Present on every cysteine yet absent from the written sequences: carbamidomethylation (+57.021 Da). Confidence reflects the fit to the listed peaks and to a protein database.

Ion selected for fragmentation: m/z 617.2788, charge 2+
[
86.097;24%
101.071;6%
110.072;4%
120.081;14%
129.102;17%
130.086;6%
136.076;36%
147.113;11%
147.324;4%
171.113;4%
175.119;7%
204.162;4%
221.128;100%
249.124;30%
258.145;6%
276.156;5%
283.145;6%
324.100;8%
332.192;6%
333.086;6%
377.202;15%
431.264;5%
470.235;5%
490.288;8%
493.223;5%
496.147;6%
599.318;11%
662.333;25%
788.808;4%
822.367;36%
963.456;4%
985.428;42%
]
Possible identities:
1. TFYCGDITEK 0.99
Matched intensity: 85%; Backbone bonds with an ion: 7 of 9; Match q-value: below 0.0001; Protein: Aspartate--tRNA(Asp/Asn) ligase (aspS, A0ABM5LZS3); Taxon: Bacillus atrophaeus; Order taken from the database: T1-F2, G5-D6
Ion assignments: 86.097 [Imm-L/I]; 120.081 [Imm-F]; 129.102 [y1-H2O]; 130.086 [y1-NH3]; 136.076 [Imm-Y]; 147.113 [y1]; 221.128 [a2]; 249.124 [b2]; 258.145 [y2-H2O]; 276.156 [y2]; 324.100 [internal-YC]; 333.086 [internal-CGD]; 377.202 [y3]; 490.288 [y4]; 493.223 [y8++]; 496.147 [internal-YCGD]; 662.333 [y6]; 822.367 [y7]; 985.428 [y8]

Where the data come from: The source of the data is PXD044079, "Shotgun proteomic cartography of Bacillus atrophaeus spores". The origin of the sample is Bacillus atrophaeus ATCC 9372. Sample conditions: strain: ATCC 9372; material: spores; extract: SDS-PAGE single band, trypsin digest. Peptides were generated by digestion with trypsin. Acquisition was done on Q Exactive HF.